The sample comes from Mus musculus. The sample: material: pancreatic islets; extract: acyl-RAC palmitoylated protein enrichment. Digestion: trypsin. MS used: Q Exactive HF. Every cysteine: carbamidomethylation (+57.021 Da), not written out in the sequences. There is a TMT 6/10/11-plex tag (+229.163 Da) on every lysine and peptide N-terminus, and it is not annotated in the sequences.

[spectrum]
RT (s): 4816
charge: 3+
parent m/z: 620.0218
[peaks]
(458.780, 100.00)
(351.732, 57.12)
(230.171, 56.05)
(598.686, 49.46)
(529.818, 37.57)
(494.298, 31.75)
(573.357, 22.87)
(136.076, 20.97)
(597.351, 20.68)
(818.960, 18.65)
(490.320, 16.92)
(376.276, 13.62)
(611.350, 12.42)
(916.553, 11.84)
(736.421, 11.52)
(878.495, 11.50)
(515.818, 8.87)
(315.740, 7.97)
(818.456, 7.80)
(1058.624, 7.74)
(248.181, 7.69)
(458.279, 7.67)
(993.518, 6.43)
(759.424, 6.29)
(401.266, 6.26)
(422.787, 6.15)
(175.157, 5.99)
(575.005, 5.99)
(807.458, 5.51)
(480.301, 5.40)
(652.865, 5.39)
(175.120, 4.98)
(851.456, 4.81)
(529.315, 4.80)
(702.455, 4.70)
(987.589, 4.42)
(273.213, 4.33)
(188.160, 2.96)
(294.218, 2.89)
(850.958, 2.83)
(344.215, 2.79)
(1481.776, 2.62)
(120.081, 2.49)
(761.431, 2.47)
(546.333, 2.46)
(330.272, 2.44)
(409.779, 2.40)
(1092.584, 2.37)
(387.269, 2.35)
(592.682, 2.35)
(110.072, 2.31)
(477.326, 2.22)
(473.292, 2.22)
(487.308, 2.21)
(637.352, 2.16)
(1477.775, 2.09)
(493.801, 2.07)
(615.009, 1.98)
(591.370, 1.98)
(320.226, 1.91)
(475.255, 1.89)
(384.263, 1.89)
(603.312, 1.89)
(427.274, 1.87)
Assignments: 376.276 = y1 +K, 490.320 = y2 +N, 637.352 = y3 +M[Oxidation], 294.218 = b1++ +K, 702.455 = b2 +D, 351.732 = b2++, 401.266 = b3++ +V, 916.553 = b4 +D, 458.780 = b4++, 987.589 = b5 +A, 494.298 = b5++, 1058.624 = b6 +A, 529.818 = b6++, 611.350 = b7++ +Y, 473.292 = y2-NH3, 573.357 = y3-CH4SO, 736.421 = y4-CH4SO, 807.458 = y5-CH4SO, 878.495 = y6-CH4SO, 993.518 = y7-CH4SO, 1092.584 = y8-CH4SO, 598.686 = precursor-CH4SO+++, 136.076 = immonium Y, 230.171 = cleaved tag
Possible peptides:
* KDVDAAYM[Oxidation]NK 99%
Modified residues: oxidation on M8
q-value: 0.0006
Observed mass: 1857.044 Da
Stretches of unproven order: none